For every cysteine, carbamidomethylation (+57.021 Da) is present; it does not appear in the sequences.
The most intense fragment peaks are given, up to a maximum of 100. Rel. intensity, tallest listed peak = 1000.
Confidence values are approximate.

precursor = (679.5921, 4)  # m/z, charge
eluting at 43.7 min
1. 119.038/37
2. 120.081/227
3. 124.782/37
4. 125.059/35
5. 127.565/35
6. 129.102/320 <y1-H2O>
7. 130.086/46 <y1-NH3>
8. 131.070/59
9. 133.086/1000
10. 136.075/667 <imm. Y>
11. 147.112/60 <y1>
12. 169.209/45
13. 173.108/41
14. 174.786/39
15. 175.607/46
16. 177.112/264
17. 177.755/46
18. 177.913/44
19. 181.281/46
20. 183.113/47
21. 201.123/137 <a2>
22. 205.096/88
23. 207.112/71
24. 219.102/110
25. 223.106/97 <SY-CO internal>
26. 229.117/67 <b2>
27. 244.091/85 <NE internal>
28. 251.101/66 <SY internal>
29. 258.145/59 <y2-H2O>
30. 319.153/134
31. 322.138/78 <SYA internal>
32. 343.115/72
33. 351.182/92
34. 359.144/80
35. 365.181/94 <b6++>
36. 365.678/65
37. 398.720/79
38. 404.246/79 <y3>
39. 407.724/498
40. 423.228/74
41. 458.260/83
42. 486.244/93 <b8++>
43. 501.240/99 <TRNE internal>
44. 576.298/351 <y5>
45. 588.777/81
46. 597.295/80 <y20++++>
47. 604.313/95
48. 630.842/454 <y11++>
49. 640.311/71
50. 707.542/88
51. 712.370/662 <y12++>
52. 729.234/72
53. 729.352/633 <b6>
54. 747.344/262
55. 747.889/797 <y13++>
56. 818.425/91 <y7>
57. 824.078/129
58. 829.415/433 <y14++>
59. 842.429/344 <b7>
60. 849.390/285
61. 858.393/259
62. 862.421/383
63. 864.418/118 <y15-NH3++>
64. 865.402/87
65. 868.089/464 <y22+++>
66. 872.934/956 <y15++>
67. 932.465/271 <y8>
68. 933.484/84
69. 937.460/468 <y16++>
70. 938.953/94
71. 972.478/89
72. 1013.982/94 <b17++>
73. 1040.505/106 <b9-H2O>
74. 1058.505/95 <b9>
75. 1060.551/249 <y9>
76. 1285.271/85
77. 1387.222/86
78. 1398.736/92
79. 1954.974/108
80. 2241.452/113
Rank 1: IDTRNELESYAYSLKNQ[Deamidated]IGDKEK [80%]; else IDTRNELESYAYSLKN[Deamidated]QIGDKEK [20%]
Positional isomers that this scan does not fully resolve.

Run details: Sample species: Homo sapiens. Digestion of the proteins employed trypsin. Fragmentation method: HCD.